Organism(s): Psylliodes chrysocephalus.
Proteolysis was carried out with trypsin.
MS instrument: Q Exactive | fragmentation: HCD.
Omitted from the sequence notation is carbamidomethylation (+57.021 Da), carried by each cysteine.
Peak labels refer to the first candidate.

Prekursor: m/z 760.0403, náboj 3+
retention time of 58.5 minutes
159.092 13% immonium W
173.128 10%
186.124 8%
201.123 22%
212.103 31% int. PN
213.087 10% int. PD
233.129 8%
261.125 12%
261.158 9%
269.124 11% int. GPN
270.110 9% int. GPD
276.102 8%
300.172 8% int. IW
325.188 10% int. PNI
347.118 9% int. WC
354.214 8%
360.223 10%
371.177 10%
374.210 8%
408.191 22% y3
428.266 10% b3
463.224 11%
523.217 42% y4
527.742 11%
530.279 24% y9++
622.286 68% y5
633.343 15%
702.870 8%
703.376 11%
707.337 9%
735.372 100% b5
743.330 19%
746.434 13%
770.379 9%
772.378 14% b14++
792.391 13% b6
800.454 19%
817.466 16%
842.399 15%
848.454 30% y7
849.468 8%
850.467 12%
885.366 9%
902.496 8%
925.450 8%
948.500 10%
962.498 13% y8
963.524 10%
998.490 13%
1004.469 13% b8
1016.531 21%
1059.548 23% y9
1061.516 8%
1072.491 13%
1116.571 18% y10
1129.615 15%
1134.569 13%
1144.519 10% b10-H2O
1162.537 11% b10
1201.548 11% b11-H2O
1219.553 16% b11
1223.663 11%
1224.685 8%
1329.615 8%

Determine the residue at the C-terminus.
Lysine (K)

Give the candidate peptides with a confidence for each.
KIWCFGPDGTGPNILVDCTK
Confidence: 99%

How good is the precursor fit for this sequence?
The theoretical m/z is 760.0380, which gives an error of +3.0 ppm.

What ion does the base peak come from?
m/z 735.372 is b5: the first 5 residues (KIWCF), charge 1+.

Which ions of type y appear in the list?
y3, y4, y5, y7, y8, y9 and y10.